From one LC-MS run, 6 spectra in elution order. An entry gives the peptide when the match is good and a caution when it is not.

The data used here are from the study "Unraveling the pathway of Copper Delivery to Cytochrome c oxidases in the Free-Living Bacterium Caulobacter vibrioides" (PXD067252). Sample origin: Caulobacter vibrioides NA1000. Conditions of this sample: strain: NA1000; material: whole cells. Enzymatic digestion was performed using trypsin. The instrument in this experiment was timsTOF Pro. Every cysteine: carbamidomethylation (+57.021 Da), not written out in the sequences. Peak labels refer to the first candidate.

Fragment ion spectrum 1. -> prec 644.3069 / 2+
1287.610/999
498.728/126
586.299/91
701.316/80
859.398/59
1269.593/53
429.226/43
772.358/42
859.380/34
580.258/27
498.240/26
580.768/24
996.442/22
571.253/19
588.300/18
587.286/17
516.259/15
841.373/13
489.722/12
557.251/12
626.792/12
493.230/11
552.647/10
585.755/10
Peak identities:
586.299	y5
701.316	y6
772.358	y7
859.398	y8
996.442	y9
498.728	y9 2+
580.258	y10 2+
429.226	b3
516.259	b4
587.286	b5
557.251	b10 2+
841.373	y8-H2O
489.722	y9-H2O 2+
571.253	y10-H2O 2+
498.240	b4-H2O
1287.610	precursor
Plausible peptides:
  KYHSAN[Deamidated]GQPER | 0.98

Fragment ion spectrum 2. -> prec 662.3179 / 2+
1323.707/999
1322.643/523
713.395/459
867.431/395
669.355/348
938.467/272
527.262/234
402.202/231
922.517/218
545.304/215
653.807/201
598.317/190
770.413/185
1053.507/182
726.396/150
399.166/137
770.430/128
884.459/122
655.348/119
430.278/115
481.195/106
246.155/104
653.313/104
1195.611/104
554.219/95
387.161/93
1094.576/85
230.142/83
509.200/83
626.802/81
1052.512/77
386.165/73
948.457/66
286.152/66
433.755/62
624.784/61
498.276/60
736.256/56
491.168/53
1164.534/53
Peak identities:
246.155	y2
430.278	y4
545.304	y5
713.395	y7
770.413	y8
867.431	y9
938.467	y10
1052.512	y11
626.802	y13 2+
386.165	b4
554.219	b6
1164.534	y12-NH3
653.313	precursor-H2O 2+
653.807	precursor-NH3 2+
Plausible peptides:
  AAENAN[Ammonia-loss]GPADAIAR | 0.70

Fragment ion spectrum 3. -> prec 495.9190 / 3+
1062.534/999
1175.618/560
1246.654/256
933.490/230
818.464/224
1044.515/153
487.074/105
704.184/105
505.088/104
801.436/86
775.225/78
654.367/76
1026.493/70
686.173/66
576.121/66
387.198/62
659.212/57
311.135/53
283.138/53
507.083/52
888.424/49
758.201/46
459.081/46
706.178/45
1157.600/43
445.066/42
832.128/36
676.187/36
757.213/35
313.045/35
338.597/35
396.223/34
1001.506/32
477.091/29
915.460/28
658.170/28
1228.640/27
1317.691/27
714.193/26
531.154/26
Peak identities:
387.198	y3
818.464	y6
933.490	y7
1062.534	y8
1175.618	y9
1246.654	y10
1317.691	y11
311.135	b4
654.367	y5-NH3
801.436	y6-NH3
1044.515	y8-H2O
1157.600	y9-H2O
1228.640	y10-H2O
283.138	a4
Plausible peptides:
  [Glu->pyro-Glu]-EGAAIEDFKRPDR | 0.70

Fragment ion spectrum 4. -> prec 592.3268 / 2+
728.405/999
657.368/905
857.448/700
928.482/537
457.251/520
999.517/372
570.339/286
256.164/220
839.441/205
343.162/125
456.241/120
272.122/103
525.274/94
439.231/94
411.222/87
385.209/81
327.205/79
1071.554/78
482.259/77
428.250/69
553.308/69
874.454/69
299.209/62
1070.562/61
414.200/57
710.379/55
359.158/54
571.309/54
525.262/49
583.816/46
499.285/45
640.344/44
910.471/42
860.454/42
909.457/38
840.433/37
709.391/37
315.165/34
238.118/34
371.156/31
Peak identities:
457.251	y4
570.339	y5
657.368	y6
728.405	y7
857.448	y8
928.482	y9
999.517	y10
1070.562	y11
256.164	b3
327.205	b4
456.241	b5
553.308	y5-NH3
640.344	y6-NH3
839.441	y8-H2O
840.433	y8-NH3
910.471	y9-H2O
709.391	b8-H2O
299.209	a4
428.250	a5
583.816	precursor-NH3 2+
272.122	int. AAE
343.162	int. AAAE
359.158	int. AEAS
Plausible peptides:
  LAAAEASIQT[Dehydrated]AR | 0.85

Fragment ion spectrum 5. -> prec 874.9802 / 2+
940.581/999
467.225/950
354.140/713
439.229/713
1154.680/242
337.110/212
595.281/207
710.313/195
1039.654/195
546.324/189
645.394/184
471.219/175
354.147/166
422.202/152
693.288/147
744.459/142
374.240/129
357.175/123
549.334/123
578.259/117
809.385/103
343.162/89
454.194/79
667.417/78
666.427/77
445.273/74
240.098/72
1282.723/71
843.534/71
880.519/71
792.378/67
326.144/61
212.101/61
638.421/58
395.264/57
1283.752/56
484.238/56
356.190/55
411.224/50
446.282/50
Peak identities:
374.240	y4
445.273	y5
546.324	y6
645.394	y7
744.459	y8
843.534	y9
940.581	y10
1039.654	y11
1154.680	y12
1282.723	y13
240.098	b2
354.140	b3
467.225	b4
595.281	b5
710.313	b6
809.385	b7
337.110	b3-NH3
578.259	b5-NH3
693.288	b6-NH3
212.101	a2
326.144	a3
439.229	a4
343.162	int. QDV
356.190	int. QNL
357.175	int. LQD
395.264	int. VPVV
411.224	int. DVPV
471.219	int. NLQD
Plausible peptides:
  [Glu->pyro-Glu]-EQNLQDVPVVVTAVGAK | 0.75

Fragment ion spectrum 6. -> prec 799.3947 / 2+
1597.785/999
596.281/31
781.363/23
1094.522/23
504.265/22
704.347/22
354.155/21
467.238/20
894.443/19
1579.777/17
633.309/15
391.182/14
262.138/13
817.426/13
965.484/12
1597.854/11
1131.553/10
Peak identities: none made
Plausible peptides: unassigned